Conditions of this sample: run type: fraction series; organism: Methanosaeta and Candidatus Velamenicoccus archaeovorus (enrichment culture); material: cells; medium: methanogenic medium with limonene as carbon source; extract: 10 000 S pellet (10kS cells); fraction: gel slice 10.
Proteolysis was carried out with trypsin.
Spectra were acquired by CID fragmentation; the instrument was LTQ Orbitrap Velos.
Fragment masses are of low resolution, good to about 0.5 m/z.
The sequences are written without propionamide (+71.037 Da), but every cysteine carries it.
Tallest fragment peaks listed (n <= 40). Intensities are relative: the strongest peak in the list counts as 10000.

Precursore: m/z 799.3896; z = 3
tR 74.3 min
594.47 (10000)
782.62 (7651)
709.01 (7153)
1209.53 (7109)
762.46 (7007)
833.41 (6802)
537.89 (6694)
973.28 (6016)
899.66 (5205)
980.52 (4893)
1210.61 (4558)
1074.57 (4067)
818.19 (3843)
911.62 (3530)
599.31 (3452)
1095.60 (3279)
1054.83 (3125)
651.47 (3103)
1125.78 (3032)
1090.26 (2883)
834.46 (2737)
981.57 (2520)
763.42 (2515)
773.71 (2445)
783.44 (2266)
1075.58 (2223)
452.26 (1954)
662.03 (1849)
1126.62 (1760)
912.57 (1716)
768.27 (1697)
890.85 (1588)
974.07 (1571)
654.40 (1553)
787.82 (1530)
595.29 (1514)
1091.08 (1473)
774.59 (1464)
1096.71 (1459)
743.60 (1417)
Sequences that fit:
* RPSEIAEQYLNDFAYFYAAK, 99%
PTMs: none
Chemical formula: C112H158N26O33
Monoisotopic mass: 2395.1485 Da
Error: -0.6 ppm
Explained intensity: 88%
Residues whose order the peaks leave open: R1-A6, E7-Q8
Fragment assignments: 452.26: y4 | 537.89: b9++ | 594.47: b10++ | 599.31: y5 | 651.47: b11++ | 654.40: b6 | 662.03: y11++ | 709.01: b12++ | 743.60: y12++ | 762.46: y6 | 763.42: y6 iso1 | 782.62: b13++ | 818.19: b14++ | 833.41: y7 | 834.46: y7 iso1 | 899.66: b15++ | 911.62: b8 | 912.57: b8 iso1 | 973.28: b16++ | 980.52: y8 | 981.57: y8 iso1 | 1054.83: b17++ | 1074.57: b9 | 1075.58: b9 iso1 | 1090.26: b18++ | 1095.60: y9 | 1096.71: y9 iso1 | 1125.78: b19++ | 1209.53: y10 | 1210.61: y10 iso1